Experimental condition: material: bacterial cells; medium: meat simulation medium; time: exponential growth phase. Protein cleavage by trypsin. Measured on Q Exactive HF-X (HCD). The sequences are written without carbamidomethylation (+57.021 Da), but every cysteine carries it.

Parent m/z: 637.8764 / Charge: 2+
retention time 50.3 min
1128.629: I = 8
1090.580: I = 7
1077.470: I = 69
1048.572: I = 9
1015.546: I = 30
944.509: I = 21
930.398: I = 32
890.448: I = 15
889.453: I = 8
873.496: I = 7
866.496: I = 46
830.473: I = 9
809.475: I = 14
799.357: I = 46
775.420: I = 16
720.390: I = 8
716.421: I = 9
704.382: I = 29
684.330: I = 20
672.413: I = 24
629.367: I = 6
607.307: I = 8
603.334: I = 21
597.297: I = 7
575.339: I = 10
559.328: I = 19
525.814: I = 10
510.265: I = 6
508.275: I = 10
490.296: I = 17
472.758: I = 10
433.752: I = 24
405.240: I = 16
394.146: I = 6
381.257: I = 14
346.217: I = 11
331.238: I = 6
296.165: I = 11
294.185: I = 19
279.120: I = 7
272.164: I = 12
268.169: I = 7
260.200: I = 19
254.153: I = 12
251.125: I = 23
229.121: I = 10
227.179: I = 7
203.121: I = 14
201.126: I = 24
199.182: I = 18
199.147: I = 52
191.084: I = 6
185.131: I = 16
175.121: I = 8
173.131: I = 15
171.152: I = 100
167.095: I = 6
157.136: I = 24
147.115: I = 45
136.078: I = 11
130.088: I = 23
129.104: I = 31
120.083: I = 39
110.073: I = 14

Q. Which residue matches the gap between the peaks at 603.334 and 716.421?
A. The residue mass of leucine or isoleucine (L/I) is 113.084, which matches the gap of 113.087.

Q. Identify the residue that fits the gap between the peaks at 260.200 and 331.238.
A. That is a gap of 71.038, so it matches alanine (A) (residue mass 71.037).

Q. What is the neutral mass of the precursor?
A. M = (m/z − 1.00728) × 2 = 1273.738 Da.

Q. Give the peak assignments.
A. 147.115 is y1 | 260.200 is y2 | 331.238 is y3 | 559.328 is y5 | 672.413 is y6 | 809.475 is y7 | 405.240 is y7++ | 866.496 is y8 | 433.752 is y8++ | 490.296 is y9++ | 525.814 is y10++ | 296.165 is b3 | 603.334 is b6 | 716.421 is b7 | 944.509 is b9 | 472.758 is b9++ | 1015.546 is b10 | 508.275 is b10++ | 1128.629 is b11 | 129.104 is y1-H2O | 130.088 is y1-NH3 | 268.169 is a3 | 575.339 is a6 | 629.367 is precursor-NH3++ | 110.073 is imm H

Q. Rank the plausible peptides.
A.
- [-17.0265]-QLAIGHINNALK, probability 0.99
Likely interfering peptide: VVFMDSSTDFK, 2+, precursor 638.31. Ions: 199.147 is b2 | 294.185 is y2 | 346.217 is b3 | 510.265 is y4 | 597.297 is y5 | 684.330 is y6 | 799.357 is y7 | 930.398 is y8 | 1077.470 is y9